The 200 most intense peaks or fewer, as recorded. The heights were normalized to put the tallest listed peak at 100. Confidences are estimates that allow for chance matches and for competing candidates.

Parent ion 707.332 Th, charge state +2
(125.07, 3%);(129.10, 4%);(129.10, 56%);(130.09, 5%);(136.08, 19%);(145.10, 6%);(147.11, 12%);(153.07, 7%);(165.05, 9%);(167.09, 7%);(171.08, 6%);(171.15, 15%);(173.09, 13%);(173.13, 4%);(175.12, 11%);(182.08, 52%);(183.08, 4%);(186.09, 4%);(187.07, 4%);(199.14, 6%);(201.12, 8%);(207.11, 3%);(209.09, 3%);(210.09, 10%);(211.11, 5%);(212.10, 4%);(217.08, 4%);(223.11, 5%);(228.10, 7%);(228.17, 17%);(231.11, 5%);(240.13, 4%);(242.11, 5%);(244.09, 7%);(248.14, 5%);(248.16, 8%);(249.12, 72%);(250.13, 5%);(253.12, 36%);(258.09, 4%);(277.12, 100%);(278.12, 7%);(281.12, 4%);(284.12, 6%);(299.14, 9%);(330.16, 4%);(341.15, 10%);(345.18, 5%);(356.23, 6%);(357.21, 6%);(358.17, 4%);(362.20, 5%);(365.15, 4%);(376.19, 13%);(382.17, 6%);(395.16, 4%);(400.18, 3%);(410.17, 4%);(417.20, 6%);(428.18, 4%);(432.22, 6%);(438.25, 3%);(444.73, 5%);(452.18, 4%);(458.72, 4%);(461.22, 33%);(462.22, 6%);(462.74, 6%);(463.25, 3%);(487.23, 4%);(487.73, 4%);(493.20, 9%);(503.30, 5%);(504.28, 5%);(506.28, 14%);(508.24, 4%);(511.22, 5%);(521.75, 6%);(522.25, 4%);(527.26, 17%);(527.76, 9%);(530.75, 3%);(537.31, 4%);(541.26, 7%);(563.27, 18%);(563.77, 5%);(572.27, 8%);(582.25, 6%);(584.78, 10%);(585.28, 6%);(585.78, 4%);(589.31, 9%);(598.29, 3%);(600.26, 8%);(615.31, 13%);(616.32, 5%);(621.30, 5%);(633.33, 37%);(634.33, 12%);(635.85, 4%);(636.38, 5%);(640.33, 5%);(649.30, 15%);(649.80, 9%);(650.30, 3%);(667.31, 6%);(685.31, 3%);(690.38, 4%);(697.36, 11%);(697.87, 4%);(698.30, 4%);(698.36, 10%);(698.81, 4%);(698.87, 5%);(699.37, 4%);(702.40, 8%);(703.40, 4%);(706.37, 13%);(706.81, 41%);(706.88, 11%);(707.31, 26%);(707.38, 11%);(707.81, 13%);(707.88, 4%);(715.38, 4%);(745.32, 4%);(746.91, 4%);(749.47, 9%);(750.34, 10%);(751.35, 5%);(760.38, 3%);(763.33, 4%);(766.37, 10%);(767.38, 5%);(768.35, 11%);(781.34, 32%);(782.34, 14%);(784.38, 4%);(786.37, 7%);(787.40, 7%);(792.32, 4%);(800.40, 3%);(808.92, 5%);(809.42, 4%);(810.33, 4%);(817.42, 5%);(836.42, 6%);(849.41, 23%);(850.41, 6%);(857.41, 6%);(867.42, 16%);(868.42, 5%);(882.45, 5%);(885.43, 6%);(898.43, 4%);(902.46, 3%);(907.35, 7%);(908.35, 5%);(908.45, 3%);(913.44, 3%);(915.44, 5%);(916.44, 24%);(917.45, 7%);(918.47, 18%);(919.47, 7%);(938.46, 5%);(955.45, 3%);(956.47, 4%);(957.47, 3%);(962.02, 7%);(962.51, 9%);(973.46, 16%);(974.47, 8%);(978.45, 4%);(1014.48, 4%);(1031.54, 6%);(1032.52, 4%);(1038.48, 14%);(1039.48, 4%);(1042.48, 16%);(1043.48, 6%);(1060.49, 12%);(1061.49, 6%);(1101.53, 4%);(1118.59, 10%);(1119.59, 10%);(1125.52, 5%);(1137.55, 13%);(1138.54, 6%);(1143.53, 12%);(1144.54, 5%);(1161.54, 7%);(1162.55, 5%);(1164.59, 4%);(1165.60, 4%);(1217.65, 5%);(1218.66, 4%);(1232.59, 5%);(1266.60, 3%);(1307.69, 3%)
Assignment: FEVKEPGEGSTAY (confidence 0.99)
PTMs: none
Share of listed intensity explained: 41%
Backbone bonds with an ion: 10 of 12
Protein: Uncharacterized protein (Fjoh_5040, A5F9T6)
Position in protein: 81-93
Species: Flavobacterium johnsoniae
Termini: one end was not made by the enzyme
Order not shown by the fragments: F1-E2, P6-G7
Peaks accounted for:
b_2 277.12
a_2 249.12
y_1 182.08
b_5 633.33
y_2 253.12
y_8 781.34
b_8 916.44
Imm-Y 136.08
internal VK 228.17
b_9 973.46
b_10-H2O 1042.48
y_10 1038.48
y_8 isotope 782.34
internal TA 173.09
y_11 1137.55
b_5-H2O 615.31
b_3 376.19
b_11-H2O 1143.53
b_10 1060.49
b_5 isotope 634.33
internal PGEG 341.15
b_11-H2O++ 572.27
b_9 isotope 974.47
b_2 isotope 278.12
b_8 isotope 917.45
internal GEG 244.09
b_7 787.40
b_11 1161.54
b_10-H2O isotope 1043.48
internal EPG 284.12
y_11 isotope 1138.54
internal TA-CO 145.10
internal EVK 357.21
b_10-H2O++ 521.75
b_10 isotope 1061.49
b_11 isotope 1162.55
b_5-H2O isotope 616.32
b_11-H2O isotope 1144.54
b_4 504.28
a_2 isotope 250.13
b_12 1232.59
internal GE 187.07
b_8++ 458.72
b_8-H2O 898.43
b_9++ isotope 487.73
b_10-H2O++ isotope 522.25
b_9++ 487.23
internal PGEGS 428.18
y_1 isotope 183.08
y_10 isotope 1039.48
y_8-H2O 763.33
b_3-H2O 358.17
b_9-H2O 955.45
b_10++ 530.75

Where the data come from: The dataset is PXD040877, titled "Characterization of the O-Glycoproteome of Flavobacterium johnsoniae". Species sampled: Flavobacterium johnsoniae UW101. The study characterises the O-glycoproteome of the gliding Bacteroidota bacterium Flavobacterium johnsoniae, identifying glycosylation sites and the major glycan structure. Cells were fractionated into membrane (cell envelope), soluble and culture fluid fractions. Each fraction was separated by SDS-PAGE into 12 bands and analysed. Experimental condition: strain: UW101; extract: SDS-PAGE gel bands, trypsin digest. For digestion, trypsin was used. Measurements were performed with Orbitrap Fusion Lumos as the instrument.